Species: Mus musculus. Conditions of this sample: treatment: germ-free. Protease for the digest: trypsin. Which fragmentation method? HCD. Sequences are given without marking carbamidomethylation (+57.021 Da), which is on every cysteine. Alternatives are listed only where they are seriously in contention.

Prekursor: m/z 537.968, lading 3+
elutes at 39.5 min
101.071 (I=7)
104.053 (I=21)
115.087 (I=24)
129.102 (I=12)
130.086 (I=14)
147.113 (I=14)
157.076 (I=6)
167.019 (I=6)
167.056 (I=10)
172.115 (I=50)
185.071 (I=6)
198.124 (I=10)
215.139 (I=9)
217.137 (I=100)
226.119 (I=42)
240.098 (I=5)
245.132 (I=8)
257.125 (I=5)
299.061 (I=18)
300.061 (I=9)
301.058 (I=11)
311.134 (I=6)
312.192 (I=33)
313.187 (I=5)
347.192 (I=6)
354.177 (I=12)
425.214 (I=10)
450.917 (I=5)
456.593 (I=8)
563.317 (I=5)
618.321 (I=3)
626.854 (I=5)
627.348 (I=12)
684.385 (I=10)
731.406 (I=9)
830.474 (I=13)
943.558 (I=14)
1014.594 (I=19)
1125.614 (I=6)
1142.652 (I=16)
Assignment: MIPQQALVIRDAEK
Confidence in the match: 99%
Next best: nothing close
Modified residues: none | Calculated mass: 1610.8814 Da | Matched intensity: 65% | Bond coverage: 9 of 13 | Species: Mus musculus | Neutral mass: 1610.882 Da | Residues whose order the peaks leave open: M1-I2, P3-Q4, R10-D11, A12-E13
Assignments: 147.113: y1, 347.192: y3, 618.321: y5, 731.406: y6, 830.474: y7, 943.558: y8, 1014.594: y9, 1142.652: y10, 684.385: y12++, 456.593: y12+++, 245.132: b2, 129.102: y1-H2O, 130.086: y1-NH3, 563.317: y10-NH3++, 626.854: y11-H2O++, 627.348: y11-NH3++, 217.137: a2, 198.124: int PQ-CO, 226.119: int PQ, 257.125: int QQ, 313.187: int QAL, 354.177: int PQQ, 425.214: int PQQA, 101.071: imm Q, 104.053: imm M